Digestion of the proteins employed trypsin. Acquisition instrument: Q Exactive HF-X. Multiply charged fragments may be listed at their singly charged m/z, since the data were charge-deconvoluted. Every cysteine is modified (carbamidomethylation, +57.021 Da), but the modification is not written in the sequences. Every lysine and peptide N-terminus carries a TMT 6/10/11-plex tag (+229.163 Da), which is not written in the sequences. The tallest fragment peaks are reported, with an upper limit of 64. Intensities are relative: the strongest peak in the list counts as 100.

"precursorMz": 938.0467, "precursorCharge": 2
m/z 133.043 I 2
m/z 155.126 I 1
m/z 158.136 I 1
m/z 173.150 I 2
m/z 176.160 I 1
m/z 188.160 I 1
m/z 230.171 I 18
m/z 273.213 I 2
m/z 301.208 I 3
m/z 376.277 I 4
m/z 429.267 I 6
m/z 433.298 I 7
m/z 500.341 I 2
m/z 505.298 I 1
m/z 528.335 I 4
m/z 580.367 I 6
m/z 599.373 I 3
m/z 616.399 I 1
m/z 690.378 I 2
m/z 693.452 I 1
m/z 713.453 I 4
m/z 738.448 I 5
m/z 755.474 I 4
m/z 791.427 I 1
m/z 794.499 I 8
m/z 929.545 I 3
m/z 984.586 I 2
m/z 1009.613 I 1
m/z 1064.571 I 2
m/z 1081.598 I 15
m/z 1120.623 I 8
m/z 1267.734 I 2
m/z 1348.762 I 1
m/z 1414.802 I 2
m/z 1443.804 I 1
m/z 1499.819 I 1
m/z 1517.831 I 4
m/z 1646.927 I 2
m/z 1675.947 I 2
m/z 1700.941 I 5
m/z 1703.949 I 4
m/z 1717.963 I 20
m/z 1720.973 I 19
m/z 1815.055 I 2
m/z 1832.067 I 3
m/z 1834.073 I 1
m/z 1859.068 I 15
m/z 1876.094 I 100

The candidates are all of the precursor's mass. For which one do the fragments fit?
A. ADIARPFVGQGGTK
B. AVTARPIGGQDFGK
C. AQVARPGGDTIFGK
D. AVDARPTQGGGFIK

Option C, AQVARPGGDTIFGK. The b and y ions that match come to 3 for A, 5 for B, 13 for C and 4 for D.

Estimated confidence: firm, 99%
Annotation: 376.277 is y1 +K; 433.298 is y2 +G; 580.367 is y3 +F; 693.452 is y4 +I; 794.499 is y5 +T; 1120.623 is y9; 301.208 is b1 +A; 429.267 is b2 +Q; 528.335 is b3 +V; 599.373 is b4 +A; 755.474 is b5 +R; 1081.598 is b9; 1499.819 is b13; 738.448 is b5-NH3; 1064.571 is b9-NH3; 273.213 is a1; 500.341 is a3; 230.171 is cleaved tag